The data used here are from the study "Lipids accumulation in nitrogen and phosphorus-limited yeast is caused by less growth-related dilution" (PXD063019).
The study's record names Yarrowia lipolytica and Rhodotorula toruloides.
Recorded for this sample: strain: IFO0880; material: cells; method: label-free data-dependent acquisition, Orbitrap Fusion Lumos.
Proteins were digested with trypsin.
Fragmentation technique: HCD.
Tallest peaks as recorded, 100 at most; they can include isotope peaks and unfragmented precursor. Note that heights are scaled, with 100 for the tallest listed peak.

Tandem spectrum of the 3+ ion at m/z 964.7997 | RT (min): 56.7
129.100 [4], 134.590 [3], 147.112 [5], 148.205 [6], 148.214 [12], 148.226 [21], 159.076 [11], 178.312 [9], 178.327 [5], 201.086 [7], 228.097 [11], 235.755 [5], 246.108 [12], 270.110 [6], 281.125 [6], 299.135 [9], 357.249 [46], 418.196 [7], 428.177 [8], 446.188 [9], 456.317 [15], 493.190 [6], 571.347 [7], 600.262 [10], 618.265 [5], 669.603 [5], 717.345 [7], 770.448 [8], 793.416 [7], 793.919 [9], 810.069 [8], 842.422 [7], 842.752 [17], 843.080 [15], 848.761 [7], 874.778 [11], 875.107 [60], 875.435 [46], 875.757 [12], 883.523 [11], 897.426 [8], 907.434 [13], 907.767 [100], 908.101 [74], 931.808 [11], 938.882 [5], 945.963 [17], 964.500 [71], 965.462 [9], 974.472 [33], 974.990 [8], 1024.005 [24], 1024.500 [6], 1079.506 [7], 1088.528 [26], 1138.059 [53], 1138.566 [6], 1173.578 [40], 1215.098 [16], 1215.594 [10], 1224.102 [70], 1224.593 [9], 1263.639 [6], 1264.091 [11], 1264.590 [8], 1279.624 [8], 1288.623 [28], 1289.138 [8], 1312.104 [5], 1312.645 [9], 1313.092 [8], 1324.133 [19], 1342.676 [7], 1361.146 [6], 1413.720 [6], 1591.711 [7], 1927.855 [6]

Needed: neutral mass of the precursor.
Subtract 1.00728 from the m/z and multiply the result by 3: 2891.377 Da.

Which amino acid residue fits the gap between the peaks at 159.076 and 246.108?
Spacing 87.032 -> serine (S), residue mass 87.032.

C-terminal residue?
Residue: lysine (K).

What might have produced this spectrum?
- TGSAETAVEVGPHDQADSQELAQDVPLK | almost certain, 99%

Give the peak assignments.
1224.10 = y23^2, 1138.06 = y21^2, 357.25 = y3, 1173.58 = y22^2, 974.47 = y18^2, 1288.62 = y24^2, 1088.53 = y20^2, 1024.01 = y19^2, 1324.13 = y25^2, 945.96 = y17^2, 1215.10 = y23-H2O^2, 456.32 = y4, 246.11 = b3, 228.10 = b3-H2O, 159.08 = b2, 883.52 = y8, 600.26 = b7-H2O, 1215.59 = y23-H2O^2 M+1, 446.19 = b5, 299.14 = b4-H2O, 1224.59 = y23^2 M+1, 1279.62 = y24-H2O^2, 770.45 = y7, 897.43 = y16^2, 428.18 = b5-H2O, 1342.68 = y12, 571.35 = y5, 201.09 = int(AE), 717.35 = b8, 1413.72 = y13, 1138.57 = y21^2 M+1, 1024.50 = y19^2 M+1, 147.11 = y1, 618.27 = b7, 129.10 = y1-H2O

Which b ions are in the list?
b2, b3, b5, b7 and b8.